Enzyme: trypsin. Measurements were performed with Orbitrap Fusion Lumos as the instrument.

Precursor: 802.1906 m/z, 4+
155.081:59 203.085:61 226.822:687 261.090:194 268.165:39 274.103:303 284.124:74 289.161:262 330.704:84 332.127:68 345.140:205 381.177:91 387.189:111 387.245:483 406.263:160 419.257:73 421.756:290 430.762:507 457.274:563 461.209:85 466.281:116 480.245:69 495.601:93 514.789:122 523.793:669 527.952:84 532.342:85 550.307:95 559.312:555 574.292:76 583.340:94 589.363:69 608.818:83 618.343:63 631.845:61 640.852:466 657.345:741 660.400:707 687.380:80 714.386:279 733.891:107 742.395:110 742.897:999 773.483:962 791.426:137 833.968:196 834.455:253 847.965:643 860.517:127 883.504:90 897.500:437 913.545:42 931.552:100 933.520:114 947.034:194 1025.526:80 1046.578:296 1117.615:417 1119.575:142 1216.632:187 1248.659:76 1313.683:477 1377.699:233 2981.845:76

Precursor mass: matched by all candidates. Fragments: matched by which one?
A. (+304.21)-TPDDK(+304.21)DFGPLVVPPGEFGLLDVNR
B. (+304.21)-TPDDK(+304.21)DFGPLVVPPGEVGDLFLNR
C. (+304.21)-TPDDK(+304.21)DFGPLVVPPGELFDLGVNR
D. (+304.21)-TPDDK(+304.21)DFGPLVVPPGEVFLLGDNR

It is D, (+304.21)-TPDDK(+304.21)DFGPLVVPPGEVFLLGDNR. Matched b and y ions: 17 for A, 18 for B, 17 for C and 21 for D.

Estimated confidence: 99%
Assigned peaks: 268.17 -> GPL internal | 284.12 -> PGE internal | 289.16 -> y2+ | 381.18 -> PPGE internal | 406.26 -> b1+ | 461.21 -> y4+ | 480.25 -> PPGEV internal | 574.29 -> y5+ | 583.34 -> b5++ | 608.82 -> y11++ | 618.34 -> b3+ | 631.85 -> b6-H2O++ | 640.85 -> b6++ | 657.35 -> y12++ | 687.38 -> y6+ | 714.39 -> b7++ | 733.89 -> b8-H2O++ | 742.90 -> b8++ | 791.43 -> b9++ | 834.46 -> y7+ | 847.97 -> b10++ | 897.50 -> b11++ | 933.52 -> y8+ | 947.03 -> b12++ | 1119.58 -> y10+ | 1216.63 -> y11+ | 1313.68 -> y12+